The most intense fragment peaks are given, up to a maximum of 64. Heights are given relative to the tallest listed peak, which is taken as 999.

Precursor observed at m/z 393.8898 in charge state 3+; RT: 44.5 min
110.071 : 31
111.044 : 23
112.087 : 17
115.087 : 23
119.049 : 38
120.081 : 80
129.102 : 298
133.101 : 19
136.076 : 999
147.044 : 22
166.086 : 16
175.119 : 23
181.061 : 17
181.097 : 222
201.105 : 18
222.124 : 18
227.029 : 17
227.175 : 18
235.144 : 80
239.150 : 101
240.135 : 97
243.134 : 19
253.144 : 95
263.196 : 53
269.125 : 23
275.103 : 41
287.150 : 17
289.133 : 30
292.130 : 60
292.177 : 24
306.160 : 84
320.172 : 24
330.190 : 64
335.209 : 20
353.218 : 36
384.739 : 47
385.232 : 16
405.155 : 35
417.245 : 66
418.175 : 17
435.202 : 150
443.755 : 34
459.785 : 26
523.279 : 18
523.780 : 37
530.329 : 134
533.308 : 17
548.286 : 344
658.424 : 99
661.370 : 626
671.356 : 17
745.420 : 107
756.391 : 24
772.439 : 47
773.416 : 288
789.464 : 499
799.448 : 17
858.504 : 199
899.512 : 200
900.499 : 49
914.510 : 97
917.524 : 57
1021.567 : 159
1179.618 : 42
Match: VYQKLLERM
Conf.: 0.99
Modified residues: none | Monoisotopic mass: 1178.6482 Da | Precursor mass error: -0.5 ppm | Share of listed intensity explained: 53% | Bond coverage: 6 of 8 | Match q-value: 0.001 | Organism: Homo sapiens
Fragment assignments:
110.071 : 31 unassigned
111.044 : 23 unassigned
112.087 : 17 R-NH3 immonium
115.087 : 23 unassigned
119.049 : 38 unassigned
120.081 : 80 unassigned
129.102 : 298 unassigned
133.101 : 19 unassigned
136.076 : 999 Y immonium
147.044 : 22 unassigned
166.086 : 16 unassigned
175.119 : 23 unassigned
181.061 : 17 unassigned
181.097 : 222 unassigned
201.105 : 18 unassigned
222.124 : 18 unassigned
227.029 : 17 unassigned
227.175 : 18 internal LL
235.144 : 80 a2
239.150 : 101 unassigned
240.135 : 97 unassigned
243.134 : 19 internal LE
253.144 : 95 unassigned
263.196 : 53 unassigned
269.125 : 23 unassigned
275.103 : 41 unassigned
287.150 : 17 unassigned
289.133 : 30 y2-NH3
292.130 : 60 internal YQ
292.177 : 24 unassigned
306.160 : 84 y2
320.172 : 24 unassigned
330.190 : 64 unassigned
335.209 : 20 unassigned
353.218 : 36 unassigned
384.739 : 47 unassigned
385.232 : 16 unassigned
405.155 : 35 unassigned
417.245 : 66 unassigned
418.175 : 17 y3-NH3
435.202 : 150 y3
443.755 : 34 unassigned
459.785 : 26 unassigned
523.279 : 18 unassigned
523.780 : 37 unassigned
530.329 : 134 unassigned
533.308 : 17 internal YQKL
548.286 : 344 y4
658.424 : 99 unassigned
661.370 : 626 y5
671.356 : 17 unassigned
745.420 : 107 unassigned
756.391 : 24 unassigned
772.439 : 47 y6-NH3
773.416 : 288 unassigned
789.464 : 499 y6
799.448 : 17 unassigned
858.504 : 199 unassigned
899.512 : 200 y7-H2O
900.499 : 49 y7-NH3
914.510 : 97 unassigned
917.524 : 57 y7
1021.567 : 159 unassigned
1179.618 : 42 unassigned

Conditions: Sample from Homo sapiens. The sample: material: lung tumor tissue; clinical group: non-small cell lung carcinoma; extract: MHC class I immunoprecipitation (W6/32), eluted peptides. The experiment did not involve protease digestion of the sample. Which instrument? orbitrap.